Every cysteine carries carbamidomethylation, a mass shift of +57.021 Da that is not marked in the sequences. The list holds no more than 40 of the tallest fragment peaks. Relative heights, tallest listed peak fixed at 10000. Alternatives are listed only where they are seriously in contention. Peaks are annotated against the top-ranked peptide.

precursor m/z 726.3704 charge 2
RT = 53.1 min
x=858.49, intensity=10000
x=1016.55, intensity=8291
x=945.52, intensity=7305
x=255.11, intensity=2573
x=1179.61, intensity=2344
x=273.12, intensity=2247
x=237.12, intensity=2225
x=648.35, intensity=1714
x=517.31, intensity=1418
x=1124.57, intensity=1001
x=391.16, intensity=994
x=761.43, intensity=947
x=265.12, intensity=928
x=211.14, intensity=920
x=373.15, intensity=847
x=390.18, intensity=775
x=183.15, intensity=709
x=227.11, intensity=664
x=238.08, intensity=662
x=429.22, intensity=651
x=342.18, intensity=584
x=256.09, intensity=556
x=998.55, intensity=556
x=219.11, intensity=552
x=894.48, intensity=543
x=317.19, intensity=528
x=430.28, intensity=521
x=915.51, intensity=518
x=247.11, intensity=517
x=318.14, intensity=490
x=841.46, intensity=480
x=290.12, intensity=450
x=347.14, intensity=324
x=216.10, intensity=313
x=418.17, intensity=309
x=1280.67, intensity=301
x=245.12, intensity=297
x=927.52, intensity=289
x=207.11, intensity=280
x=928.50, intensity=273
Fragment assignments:
y3: 317.19
y4: 430.28
y5: 517.31
y6: 648.35
y7: 761.43
y8: 858.49
y9: 945.52
y10: 1016.55
y11: 1179.61
y12: 1280.67
b3: 273.12
y8-NH3: 841.46
y9-H2O: 927.52
y10-H2O: 998.55
b3-H2O: 255.11
b3-NH3: 256.09
b4-H2O: 418.17
a3: 245.12
PI-CO internal: 183.15
PI internal: 211.14
NT internal: 216.10
TY-CO internal: 237.12
TY-H2O internal: 247.11
TY internal: 265.12
PIM internal: 342.18
SPIM internal: 429.22
Match: GNTYASPIMSIAAR
Estimated confidence: secure, 99%
Mods: none; Chemical formula: C62H102N18O20S; Error: +1.7 ppm; Bond coverage: 10 of 13; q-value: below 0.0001; Protein: Radial spoke protein 3 (LMXM_27_0520, E9AYV3); Residues: 61-74; Observed mass: 1450.726 Da; Order not shown by the fragments: G1-N2, A12-R14

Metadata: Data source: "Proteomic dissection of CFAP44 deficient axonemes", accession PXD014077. Sample from Leishmania mexicana MHOM/GT/2001/U1103. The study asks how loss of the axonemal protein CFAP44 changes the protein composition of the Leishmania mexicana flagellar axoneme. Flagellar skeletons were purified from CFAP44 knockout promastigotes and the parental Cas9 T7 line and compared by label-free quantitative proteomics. Sample conditions: strain: MHOM/GT/2001/U1103 Cas9 T7; material: flagellar skeletons (axonemes) of promastigotes; genotype: parental (Cas9 T7); extract: detergent- and salt-insoluble flagellar skeleton fraction. Digestion: trypsin. Spectra from Q Exactive, fragmentation method HCD.